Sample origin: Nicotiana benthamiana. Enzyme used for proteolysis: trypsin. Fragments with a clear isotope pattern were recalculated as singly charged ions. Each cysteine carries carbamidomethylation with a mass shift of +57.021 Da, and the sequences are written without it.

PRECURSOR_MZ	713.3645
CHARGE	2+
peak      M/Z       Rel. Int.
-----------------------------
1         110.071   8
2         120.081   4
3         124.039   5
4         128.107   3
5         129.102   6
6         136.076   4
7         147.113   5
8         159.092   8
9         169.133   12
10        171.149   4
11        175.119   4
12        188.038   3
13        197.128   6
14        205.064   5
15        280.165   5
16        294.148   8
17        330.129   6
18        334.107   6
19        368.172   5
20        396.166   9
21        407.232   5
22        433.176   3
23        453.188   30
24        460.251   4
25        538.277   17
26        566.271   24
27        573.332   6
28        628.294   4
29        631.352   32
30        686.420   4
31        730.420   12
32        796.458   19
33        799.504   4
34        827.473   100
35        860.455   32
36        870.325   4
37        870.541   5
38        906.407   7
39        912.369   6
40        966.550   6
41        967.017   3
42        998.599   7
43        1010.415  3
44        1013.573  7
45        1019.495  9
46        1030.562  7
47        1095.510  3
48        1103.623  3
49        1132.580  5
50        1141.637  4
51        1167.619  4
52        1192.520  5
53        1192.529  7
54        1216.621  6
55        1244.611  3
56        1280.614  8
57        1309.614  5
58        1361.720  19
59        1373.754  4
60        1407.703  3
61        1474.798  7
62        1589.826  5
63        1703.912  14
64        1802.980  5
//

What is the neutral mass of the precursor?
1424.714 Da, found by subtracting 1.00728 from the m/z and multiplying the difference by 2.

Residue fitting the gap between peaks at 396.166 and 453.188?
Peak-to-peak difference 57.022; matches glycine (G), residue mass 57.021.

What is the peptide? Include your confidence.
1) [Gln->pyro-Glu]-QFHGIPNEILM[Oxidation]K, confident, 99%

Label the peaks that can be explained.
y7	860.46
y5-H2O	631.35
b4	453.19
b5	566.27
y7-CH4SO	796.46
a5	538.28
b9	1019.50
b3	396.17
Imm-H	110.07
y2	294.15
b8	906.41
y9	1030.56
y1-H2O	129.10
y1	147.11
a3	368.17
y3	407.23
b10	1132.58
y10	1167.62
Imm-F	120.08
y10-CH4SO	1103.62